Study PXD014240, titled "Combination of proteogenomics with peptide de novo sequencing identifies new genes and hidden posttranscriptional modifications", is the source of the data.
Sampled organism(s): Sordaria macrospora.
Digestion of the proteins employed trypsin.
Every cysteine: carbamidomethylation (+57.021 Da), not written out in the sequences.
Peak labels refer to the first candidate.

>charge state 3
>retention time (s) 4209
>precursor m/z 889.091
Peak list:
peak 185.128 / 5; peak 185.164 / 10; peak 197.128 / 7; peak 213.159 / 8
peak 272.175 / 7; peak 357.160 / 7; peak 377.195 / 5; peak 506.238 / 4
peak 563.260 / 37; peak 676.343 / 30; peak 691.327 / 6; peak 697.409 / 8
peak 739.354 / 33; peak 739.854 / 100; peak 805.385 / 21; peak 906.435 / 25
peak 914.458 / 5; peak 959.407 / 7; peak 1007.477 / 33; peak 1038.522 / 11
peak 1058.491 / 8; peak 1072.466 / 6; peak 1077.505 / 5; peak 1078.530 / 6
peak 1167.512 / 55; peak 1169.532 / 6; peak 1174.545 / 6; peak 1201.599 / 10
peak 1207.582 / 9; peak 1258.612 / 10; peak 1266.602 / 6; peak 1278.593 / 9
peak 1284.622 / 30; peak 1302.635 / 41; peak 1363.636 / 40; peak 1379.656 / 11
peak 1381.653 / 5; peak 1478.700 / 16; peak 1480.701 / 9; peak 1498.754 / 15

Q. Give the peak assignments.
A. y10 (1167.512), b11 (1302.635), y12 (1363.636), y5 (563.260), y9 (1007.477), b11-H2O (1284.622), y6 (676.343), y8 (906.435), y7 (805.385), b13 (1498.754), b9 (1038.522), a2 (185.164), b6 (697.409), b2 (213.159), int. PV (197.128), int. PVC (357.160), y3 (377.195), y4 (506.238)

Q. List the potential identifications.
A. VILFSHPEDYTPVCTTELGEMAR
P(correct): 99%
Close rivals: -

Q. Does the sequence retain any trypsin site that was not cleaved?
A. Count: 0.

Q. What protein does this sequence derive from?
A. Thioredoxin domain-containing protein (SMACR_07435, A0A8S8ZLW2), residues 39 to 61.

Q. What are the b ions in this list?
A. b2, b6, b9, b11 and b13.

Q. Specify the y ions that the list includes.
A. y3, y4, y5, y6, y7, y8, y9, y10 and y12.